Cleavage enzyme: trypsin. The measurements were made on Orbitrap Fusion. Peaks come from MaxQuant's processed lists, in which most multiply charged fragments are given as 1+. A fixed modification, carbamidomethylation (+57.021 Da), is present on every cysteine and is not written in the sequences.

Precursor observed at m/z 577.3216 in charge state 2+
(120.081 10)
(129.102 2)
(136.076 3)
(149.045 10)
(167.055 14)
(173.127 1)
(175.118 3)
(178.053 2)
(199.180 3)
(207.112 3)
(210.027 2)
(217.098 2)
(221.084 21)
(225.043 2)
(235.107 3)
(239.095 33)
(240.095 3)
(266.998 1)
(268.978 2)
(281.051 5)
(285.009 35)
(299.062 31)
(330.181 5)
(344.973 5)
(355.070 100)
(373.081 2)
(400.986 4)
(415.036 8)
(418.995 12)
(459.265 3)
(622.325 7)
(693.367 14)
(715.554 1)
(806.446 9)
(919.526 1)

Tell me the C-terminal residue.
Arginine (R)

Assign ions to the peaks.
175.118 is y1 +R | 459.265 is y4 +GNL | 622.325 is y5 +Y | 693.367 is y6 +A | 806.446 is y7 +L | 919.526 is y8 +L | 235.107 is b2 +FS | 217.098 is b2-H2O | 330.181 is b3-H2O | 207.112 is a2 | 120.081 is F immonium | 136.076 is Y immonium

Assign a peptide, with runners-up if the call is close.
FSLLAYGNLR
Posterior probability: 0.99

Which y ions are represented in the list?
y1, y4, y5, y6, y7 and y8.